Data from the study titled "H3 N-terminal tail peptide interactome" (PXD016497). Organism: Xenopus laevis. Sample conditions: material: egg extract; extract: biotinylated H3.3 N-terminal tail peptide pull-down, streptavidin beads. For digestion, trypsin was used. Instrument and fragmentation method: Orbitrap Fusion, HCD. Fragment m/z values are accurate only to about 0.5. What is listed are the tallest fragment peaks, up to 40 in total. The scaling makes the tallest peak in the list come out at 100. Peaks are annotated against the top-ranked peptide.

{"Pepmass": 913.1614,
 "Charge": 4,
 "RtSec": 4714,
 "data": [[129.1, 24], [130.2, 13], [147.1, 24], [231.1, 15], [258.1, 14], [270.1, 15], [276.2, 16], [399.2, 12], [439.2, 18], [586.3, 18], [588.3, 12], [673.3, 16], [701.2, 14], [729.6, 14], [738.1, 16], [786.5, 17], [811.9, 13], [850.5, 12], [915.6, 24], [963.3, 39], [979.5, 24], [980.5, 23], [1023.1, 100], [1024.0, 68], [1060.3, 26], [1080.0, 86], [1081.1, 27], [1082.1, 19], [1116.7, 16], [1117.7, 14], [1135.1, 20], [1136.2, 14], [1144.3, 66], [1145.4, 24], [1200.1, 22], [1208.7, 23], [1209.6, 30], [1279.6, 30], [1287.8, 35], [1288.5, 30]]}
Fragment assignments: y1 (147.1), y2 (276.2), y3 (439.2), y4 (586.3), y8 (1060.3), y13^2 (850.5), y15^2 (979.5), y16^2 (1023.1), y17^2 (1080.0), y18^2 (1144.3), y19^2 (1208.7), y21^2 (1287.8), b8 (963.3), y1-18 (129.1), y2-18 (258.1), y18-18^2 (1135.1), y5 or b6-18 (701.2)
Proposed sequence: MNKTEDDELGTEELSEEELRQITEEDFYEK
Estimated confidence: 99%
Modified residues: none | Calculated monoisotopic mass: 3648.6149 Da | Intensity explained: 54% | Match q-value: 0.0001 | Protein's organism: Xenopus laevis | Order taken from the database: M1-E8, G10-T11, E18-I22, T23-D26